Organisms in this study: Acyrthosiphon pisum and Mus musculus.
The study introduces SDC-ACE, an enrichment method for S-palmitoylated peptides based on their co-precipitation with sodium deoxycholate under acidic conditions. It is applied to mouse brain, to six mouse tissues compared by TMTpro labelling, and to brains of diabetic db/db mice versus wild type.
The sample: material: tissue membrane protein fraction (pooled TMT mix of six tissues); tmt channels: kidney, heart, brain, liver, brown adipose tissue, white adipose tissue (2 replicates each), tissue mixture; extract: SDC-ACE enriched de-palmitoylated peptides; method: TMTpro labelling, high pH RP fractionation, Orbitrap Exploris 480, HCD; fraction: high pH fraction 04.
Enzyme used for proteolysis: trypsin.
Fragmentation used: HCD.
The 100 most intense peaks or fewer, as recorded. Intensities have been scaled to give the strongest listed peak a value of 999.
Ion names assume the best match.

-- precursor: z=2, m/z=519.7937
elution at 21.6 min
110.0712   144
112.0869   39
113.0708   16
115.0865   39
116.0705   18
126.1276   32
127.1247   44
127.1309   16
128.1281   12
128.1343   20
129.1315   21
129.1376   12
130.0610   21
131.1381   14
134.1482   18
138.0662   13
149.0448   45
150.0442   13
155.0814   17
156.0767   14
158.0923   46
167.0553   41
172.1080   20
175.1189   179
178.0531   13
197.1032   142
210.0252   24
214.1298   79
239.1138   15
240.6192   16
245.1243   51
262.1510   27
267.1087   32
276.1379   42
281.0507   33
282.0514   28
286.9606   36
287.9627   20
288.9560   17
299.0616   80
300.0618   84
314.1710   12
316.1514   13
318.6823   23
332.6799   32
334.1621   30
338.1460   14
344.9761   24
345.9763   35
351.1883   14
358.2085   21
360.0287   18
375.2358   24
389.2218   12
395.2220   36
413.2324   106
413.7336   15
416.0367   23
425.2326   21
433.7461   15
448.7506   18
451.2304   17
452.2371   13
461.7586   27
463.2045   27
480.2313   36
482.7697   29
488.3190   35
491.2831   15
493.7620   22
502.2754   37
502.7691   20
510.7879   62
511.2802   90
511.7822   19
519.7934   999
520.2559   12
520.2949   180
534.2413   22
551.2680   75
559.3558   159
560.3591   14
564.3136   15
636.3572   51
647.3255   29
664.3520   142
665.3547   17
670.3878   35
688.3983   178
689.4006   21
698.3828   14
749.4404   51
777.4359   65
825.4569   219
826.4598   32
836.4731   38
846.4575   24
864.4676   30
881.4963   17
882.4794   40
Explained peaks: y(1) (175.12), y(2) (262.15), y(3) (375.24), y(4) (488.32), y(5) (559.36), y(6) (688.40), y(7) (825.46), y(7)²⁺ (413.23), y(8)²⁺ (491.28), b(2) (214.13), b(3) (351.19), b(4) (480.23), b(4)²⁺ (240.62), b(5) (551.27), b(5)²⁺ (276.14), b(6) (664.35), b(6)²⁺ (332.68), b(7) (777.44), b(7)²⁺ (389.22), b(8) (864.47), y(1)-NH3 (158.09), y(2)-NH3 (245.12), y(3)-NH3 (358.21), y(6)-H2O (670.39), y(8)-NH3²⁺ (482.77), b(2)-NH3 (197.10), b(3)-NH3 (334.16), b(4)-NH3 (463.20), b(5)-NH3 (534.24), b(6)-NH3 (647.33), b(8)-H2O (846.46), a(4) (452.24), a(6) (636.36), a(7) (749.44), a(8) (836.47), p-H2O²⁺ (510.79), p-NH3²⁺ (511.28), p²⁺ (519.79), int(HE-CO) (239.11), int(HE) (267.11), int(EAL) (314.17), int(HEA) (338.15), int(HEAL) (451.23), immonium H (110.07), immonium R-NH3 (112.09), tag reporter (126.13), tag reporter (127.12), tag reporter (127.13), tag reporter (128.13), tag reporter (128.13), tag reporter (129.13), tag reporter (129.14), tag reporter (131.14), tag reporter (134.15), y(7)²⁺ iso1 (413.73), p-NH3²⁺ iso1 (511.78), p²⁺ iso1 (520.29), y(5) iso1 (560.36), b(6) iso1 (665.35), y(6) iso1 (689.40), y(7) iso1 (826.46)
Peptide: GRHEALLSR (almost certain, 99%)
Precursor error: -0.2 ppm
Bonds covered: 8 of 8
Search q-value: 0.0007
Protein match: ATP-binding cassette sub-family B member 6 (Abcb6, Q9DC29)
Position in protein: 806-814
Protein's organism: Mus musculus
Neutral mass: 1037.573 Da
Order not shown by the fragments: none